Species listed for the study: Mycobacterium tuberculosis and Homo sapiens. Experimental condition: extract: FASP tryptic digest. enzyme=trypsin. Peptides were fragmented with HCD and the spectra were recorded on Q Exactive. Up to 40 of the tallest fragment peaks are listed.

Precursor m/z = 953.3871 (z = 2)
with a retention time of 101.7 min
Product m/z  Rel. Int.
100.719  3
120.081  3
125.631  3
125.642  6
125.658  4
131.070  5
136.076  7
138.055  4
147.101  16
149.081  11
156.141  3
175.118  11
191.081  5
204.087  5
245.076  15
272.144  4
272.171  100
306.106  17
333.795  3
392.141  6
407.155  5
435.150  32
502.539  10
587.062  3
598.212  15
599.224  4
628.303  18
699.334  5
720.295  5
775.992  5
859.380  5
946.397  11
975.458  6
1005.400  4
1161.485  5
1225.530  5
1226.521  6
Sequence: [Carbamyl]-FDEYFSQSC[Carbamidomethyl]APGSDPR
Conf.: 0.90
Modified residues: carbamylation on the N-terminus and carbamidomethylation on C9
Formula: C81H112N22O30S
Precursor mass error: -2.0 ppm
Source protein: Lactotransferrin (LTF, P02788)
Protein positions: 504-519
Observed mass: 1904.760 Da
Residues whose order the peaks leave open: S6-Q7, P11-D14
Peak assignments: 175.12 = y1 | 272.17 = y2 | 628.30 = y6 | 699.33 = y7 | 859.38 = y8 | 946.40 = y9 | 1161.49 = y11 | 191.08 = b1 | 306.11 = b2 | 435.15 = b3 | 598.21 = b4 | 407.16 = a3 | 245.08 = int(DE) | 120.08 = F immonium | 136.08 = Y immonium